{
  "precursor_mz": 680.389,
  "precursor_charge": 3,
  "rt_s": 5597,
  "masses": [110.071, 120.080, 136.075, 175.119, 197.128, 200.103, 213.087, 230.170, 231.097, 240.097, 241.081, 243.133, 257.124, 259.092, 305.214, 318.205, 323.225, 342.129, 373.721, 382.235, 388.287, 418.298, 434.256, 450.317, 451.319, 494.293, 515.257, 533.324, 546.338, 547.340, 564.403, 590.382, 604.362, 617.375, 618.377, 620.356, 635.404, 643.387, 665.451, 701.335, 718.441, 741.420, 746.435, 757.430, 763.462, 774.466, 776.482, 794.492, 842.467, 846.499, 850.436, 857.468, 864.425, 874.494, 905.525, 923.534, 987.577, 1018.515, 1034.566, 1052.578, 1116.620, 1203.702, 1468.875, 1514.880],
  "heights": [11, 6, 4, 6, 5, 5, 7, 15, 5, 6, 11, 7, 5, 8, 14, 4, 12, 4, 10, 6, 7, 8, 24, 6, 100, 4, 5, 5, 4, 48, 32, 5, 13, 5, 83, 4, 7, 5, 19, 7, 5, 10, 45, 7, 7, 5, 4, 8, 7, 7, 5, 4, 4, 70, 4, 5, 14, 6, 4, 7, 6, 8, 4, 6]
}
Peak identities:
200.103 → AQ internal
213.087 → ET-H2O internal
231.097 → ET internal
241.081 → EE-H2O internal
243.133 → IE internal
257.124 → QQ internal
259.092 → EE internal
305.214 → tag ion
434.256 → b1
451.319 → y1
547.340 → b2
564.403 → y2
590.382 → a3
618.377 → b3
665.451 → y3
718.441 → a4
746.435 → b4
776.482 → y4-H2O
794.492 → y4
846.499 → a5
857.468 → b5-NH3
874.494 → b5
905.525 → y5-H2O
923.534 → y5
987.577 → b6
1034.566 → y6-H2O
1052.578 → y6
1116.620 → b7
Proposed sequence: [+304.2071]-ELAQQIEEETIK[+304.2071]
ID confidence: secure
Mods: a TMTpro tag on the N-terminus and a TMTpro tag on K12; Calculated mass: 2038.1443 Da; Intensity explained: 70%; Source protein: Probable ATP-dependent RNA helicase DDX23 (Ddx23, D3Z0M9); Location: 478-489; Organism: Mus musculus; Precursor neutral mass: 2038.145 Da

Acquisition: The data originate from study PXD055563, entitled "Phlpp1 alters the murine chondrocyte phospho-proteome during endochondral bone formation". The analysed material came from Mus musculus. The sample: material: chondrocytes; extract: total protein (unenriched); fraction: 04. The proteins were cleaved with trypsin. Instrument used: Orbitrap Fusion Lumos.